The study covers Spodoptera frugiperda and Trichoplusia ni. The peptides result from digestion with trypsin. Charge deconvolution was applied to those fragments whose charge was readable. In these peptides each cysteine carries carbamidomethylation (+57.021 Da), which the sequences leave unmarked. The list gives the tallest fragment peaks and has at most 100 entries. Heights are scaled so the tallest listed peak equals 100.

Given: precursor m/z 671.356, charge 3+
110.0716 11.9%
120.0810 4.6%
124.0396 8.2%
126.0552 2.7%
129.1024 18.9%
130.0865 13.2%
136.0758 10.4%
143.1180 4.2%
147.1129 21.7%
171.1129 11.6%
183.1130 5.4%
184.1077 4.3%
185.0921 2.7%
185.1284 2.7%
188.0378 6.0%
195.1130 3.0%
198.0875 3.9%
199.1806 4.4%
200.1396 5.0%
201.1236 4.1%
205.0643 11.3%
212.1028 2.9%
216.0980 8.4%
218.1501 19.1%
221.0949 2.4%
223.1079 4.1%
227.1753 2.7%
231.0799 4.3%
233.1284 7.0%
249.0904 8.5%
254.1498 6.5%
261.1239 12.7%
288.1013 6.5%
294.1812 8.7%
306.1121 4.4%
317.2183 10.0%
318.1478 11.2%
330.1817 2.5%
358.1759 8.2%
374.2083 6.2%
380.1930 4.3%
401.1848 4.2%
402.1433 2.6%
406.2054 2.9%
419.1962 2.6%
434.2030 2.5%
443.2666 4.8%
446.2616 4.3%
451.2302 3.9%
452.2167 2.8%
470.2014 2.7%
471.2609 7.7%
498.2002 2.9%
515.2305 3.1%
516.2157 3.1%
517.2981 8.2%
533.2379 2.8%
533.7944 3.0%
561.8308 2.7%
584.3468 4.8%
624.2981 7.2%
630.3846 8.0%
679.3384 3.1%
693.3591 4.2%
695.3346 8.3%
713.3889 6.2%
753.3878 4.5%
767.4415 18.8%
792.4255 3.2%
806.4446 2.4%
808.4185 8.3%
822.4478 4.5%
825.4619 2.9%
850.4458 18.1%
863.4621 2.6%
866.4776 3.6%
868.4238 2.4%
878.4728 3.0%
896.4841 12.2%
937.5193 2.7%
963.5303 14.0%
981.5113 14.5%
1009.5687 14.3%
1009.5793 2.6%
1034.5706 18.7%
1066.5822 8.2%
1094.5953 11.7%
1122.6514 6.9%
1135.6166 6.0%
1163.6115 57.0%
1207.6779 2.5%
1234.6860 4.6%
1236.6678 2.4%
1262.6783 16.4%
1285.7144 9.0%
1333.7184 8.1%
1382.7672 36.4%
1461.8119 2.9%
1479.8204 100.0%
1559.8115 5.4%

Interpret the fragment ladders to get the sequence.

The precursor is at m/z 671.356, its charge is 3+, and its neutral mass is 2011.046 Da.

For the y series, read from the C-terminus and start from water plus a proton (19.018):
y1 147.1129: +128.0951 = K
y2 218.1501: +71.0372 = A
y3 317.2183: +99.0682 = V
y4 446.2616: +129.0433 = E
y5 517.2981: +71.0365 = A
y6 630.3846: +113.0865 = L/I
y7 767.4415: +137.0569 = H
y8 896.4841: +129.0426 = E
y9 1009.5687: +113.0846 = L/I
y10 1122.6514: +113.0827 = L/I
y11 1285.7144: +163.0630 = Y
y12 1382.7672: +97.0528 = P
y13 1479.8204: +97.0532 = P
MH+ - last y ion: 532.23 = an unassigned stretch

b series, N-terminal residue first, counted from a proton (1.007):
b2 171.1129: +170.1056 = a gap (could be A + V, or G + L/I, in either order)
b3 318.1478: +147.0349 = M(+15.99)
b4 419.1962: +101.0484 = T
b5 533.2379: +114.0417 = N

Reading, N- to C-terminus: <170.1056>M(ox)TNPPYLLEHLAEVAK (unresolved stretches are given as masses). Leu and Ile weigh the same, so both are written L.

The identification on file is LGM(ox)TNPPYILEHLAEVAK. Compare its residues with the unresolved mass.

The gap of 170.1056 is LG, calculated 170.106.
The whole peptide comes to 2011.045 Da, against 2011.046 measured.

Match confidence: secure
Peak identities: 1479.8204 y13, 1382.7672 y12, 147.1129 y1, 218.1501 y2, 129.1024 y1-H2O, 767.4415 y7, 1009.5687 y9, 130.0865 y1-NH3, 261.1239 PY internal, 896.4841 y8, 110.0716 imm. H, 171.1129 b2, 205.0643 GM(ox) internal, 318.1478 b3, 136.0758 imm. Y, 317.2183 y3, 1285.7144 y11, 249.0904 M(ox)T internal, 216.0980 TN internal, 517.2981 y5, 358.1759 PPY internal, 630.3846 y6, 471.2609 PPYI internal, 233.1284 PY-CO internal, 1122.6514 y10, 288.1013 GM(ox)T-H2O internal, 254.1498 b3-CH4SO, 713.3889 PPYILE internal, 374.2083 PYI internal, 200.1396 y2-H2O, 584.3468 PPYIL internal, 306.1121 GM(ox)T internal, 199.1806 IL-CO internal, 446.2616 y4, 184.1077 NP-CO internal, 380.1930 LEH internal, 231.0799 M(ox)T-H2O internal, 143.1180 a2, 401.1848 b4-H2O, 201.1236 y2-NH3, 198.0875 TN-H2O internal, 451.2302 EHLA internal, 515.2305 b5-H2O, 516.2157 b5-NH3, 878.4728 y8-H2O, 195.1130 PP internal, 212.1028 NP internal, 1461.8119 y13-H2O, 533.2379 b5, 185.1284 LA internal, 227.1753 IL internal, 561.8308 y10++, 419.1962 b4, 221.0949 M(ox)T-CO internal